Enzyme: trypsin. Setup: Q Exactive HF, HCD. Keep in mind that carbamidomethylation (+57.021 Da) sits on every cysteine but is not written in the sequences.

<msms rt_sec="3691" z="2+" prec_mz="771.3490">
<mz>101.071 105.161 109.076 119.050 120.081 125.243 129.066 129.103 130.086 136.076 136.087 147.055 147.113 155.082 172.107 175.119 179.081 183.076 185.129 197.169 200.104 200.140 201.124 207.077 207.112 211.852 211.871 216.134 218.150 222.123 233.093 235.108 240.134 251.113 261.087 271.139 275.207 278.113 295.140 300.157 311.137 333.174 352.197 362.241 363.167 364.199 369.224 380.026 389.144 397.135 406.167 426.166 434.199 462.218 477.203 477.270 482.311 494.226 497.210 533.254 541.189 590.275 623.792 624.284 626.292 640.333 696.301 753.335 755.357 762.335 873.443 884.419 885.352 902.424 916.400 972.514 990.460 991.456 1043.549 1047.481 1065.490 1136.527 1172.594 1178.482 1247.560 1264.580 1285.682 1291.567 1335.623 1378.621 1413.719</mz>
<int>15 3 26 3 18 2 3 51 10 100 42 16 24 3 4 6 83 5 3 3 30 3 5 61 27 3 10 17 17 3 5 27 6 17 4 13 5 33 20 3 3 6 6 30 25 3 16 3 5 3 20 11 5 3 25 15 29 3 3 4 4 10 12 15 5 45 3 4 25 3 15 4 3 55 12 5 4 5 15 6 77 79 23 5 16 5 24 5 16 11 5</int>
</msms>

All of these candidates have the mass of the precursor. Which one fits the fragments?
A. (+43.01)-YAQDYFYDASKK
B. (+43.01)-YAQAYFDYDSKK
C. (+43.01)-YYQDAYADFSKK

B

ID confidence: very likely
Peak assignments: y1 147.113, y2 275.207, y3 362.241, y4 477.270, y5 640.333, y6 755.357, y7 902.424, y8 1065.490, y8++ 533.254, y9 1136.527, y10 1264.580, y11 1335.623, b1 207.077, b2 278.113, b3 406.167, b4 477.203, y1-H2O 129.103, y1-NH3 130.086, y7-H2O 884.419, y8-H2O 1047.481, y10-NH3 1247.560, y10-H2O++ 623.792, y10-NH3++ 624.284, b3-NH3 389.144, b7-NH3 885.352, a1 179.081, p-H2O++ 762.335, AQ-CO internal 172.107, AQ internal 200.104, AY-CO internal 207.112, SK internal 216.134, AY internal 235.108, AQA internal 271.139, YF internal 311.137, QAY internal 363.167, YFD internal 426.166, YDSK internal 494.226, FDYD internal 541.189, imm(Q) 101.071, imm(F) 120.081, imm(Y) 136.076